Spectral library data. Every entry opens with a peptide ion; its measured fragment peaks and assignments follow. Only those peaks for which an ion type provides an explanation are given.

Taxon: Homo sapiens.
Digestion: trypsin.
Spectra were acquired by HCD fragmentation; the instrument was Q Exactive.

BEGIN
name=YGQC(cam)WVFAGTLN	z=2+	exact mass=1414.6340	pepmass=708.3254
* 101.0710 -> 150 immonium Q
* 120.0805 -> 999 immonium F
* 133.0603 -> 547 y1
* 136.0752 -> 309 immonium Y
* 159.0911 -> 236 immonium W
* 212.1021 -> 159 int(AGT-H2O)
* 229.1164 -> 138 y2-NH3
* 230.1122 -> 158 int(AGT)
* 246.1435 -> 259 y2
* 276.1328 -> 283 int(FAG)
* 318.1801 -> 70 int(VFA)
* 346.1156 -> 92 int(GQC(cam))
* 349.1484 -> 127 b3
* 386.1995 -> 61 y4-H2O
* 446.1841 -> 187 int(C(cam)WV)
* 509.1816 -> 78 b4
* 695.2525 -> 65 b5
* 794.3293 -> 150 b6
* 941.3865 -> 79 b7
END
Est. probability: 99%